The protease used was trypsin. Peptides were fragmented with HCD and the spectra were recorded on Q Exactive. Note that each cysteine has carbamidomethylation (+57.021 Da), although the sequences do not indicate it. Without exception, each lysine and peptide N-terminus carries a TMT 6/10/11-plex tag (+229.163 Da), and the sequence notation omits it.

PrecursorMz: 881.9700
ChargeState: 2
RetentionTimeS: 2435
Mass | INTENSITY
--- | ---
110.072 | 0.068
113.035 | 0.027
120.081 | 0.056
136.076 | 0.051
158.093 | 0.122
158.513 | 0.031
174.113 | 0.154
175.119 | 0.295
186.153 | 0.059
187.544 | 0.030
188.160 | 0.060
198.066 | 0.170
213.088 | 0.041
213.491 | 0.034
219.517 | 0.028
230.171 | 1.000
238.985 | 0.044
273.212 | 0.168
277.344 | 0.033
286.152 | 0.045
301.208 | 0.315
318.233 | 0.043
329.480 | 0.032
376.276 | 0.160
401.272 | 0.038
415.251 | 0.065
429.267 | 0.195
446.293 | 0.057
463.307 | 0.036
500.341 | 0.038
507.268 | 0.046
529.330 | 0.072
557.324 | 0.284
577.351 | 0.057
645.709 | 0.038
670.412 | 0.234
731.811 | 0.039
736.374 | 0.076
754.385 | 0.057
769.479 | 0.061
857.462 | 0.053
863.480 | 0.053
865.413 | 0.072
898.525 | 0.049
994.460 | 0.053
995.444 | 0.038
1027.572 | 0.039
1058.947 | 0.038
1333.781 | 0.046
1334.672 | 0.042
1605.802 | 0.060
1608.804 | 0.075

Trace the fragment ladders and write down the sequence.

Precursor (2+) at m/z 881.9700: neutral mass 1761.925 Da.

The y ions, taken from the C-terminus, build up from water plus a proton (19.018):
y1 175.119: +156.101 = R
y? 507.268: +332.149 = residues left unassigned
y? 736.374: +229.106 = a gap that fits Q + T (order open)
y? 865.413: +129.039 = E
y? 994.460: +129.047 = E
y? 1334.672: +340.212 = residues left unassigned
Step from the last y ion to MH+: 428.26 = a gap that fits A + Q, after taking off the terminal +229.16 (order open)

Reading the b ions from the N-terminus, with a proton (1.007) as the start:
b1 301.208: +300.201 = A with the terminal +229.16
b2 429.267: +128.059 = Q
b3 557.324: +128.057 = Q
b4 670.412: +113.088 = L/I
b5 769.479: +99.067 = V
b6 898.525: +129.046 = E
b7 1027.572: +129.047 = E

So far the sequence reads AQQLVEE[229.106 Da][332.149 Da]R, with masses in place of the unread parts. Mass does not tell L from I, so L stands for either.

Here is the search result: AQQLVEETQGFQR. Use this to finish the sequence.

229.106 Da is TQ, whose residues add up to 229.106.
332.149 Da is GFQ, whose residues add up to 332.148.
The peptide's calculated mass is 1761.921 Da.

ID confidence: 99%
Fragment matches:
- 230.171: tag ion
- 301.208: b1+
- 175.119: y1+
- 557.324: b3+
- 670.412: b4+
- 429.267: b2+
- 273.212: a1+
- 158.093: y1-NH3+
- 736.374: y6+
- 865.413: y7+
- 529.330: a3+
- 769.479: b5+
- 120.081: Imm-F
- 994.460: y8+
- 898.525: b6+
- 507.268: y4+
- 286.152: y2-NH3+
- 1334.672: y11+
- 1027.572: b7+
- 401.272: a2+